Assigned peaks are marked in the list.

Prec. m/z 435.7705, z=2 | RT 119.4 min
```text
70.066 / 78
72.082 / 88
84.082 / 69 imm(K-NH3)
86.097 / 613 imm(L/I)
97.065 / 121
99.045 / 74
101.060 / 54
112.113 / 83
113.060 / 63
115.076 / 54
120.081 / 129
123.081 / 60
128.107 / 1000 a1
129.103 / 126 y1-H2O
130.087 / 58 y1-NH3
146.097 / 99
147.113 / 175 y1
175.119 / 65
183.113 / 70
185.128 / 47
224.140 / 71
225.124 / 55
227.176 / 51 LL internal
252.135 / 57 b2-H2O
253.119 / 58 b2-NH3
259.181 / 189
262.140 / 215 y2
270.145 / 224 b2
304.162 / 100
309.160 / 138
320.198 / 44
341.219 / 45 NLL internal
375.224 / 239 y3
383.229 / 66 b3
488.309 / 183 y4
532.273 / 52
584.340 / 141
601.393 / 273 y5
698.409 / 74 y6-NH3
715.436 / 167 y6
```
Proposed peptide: (+42.01)-INLLLDK [likely, 80%]
Neutral mass: 869.526 Da

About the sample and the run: The sample comes from Drosophila melanogaster. Sample conditions: strain: S2R+; material: cells; silac mix: Hakai knockdown (heavy) vs lacZ control knockdown (light), forward. Enzyme: trypsin. Fragment spectra were generated by HCD and measured on Q Exactive Plus.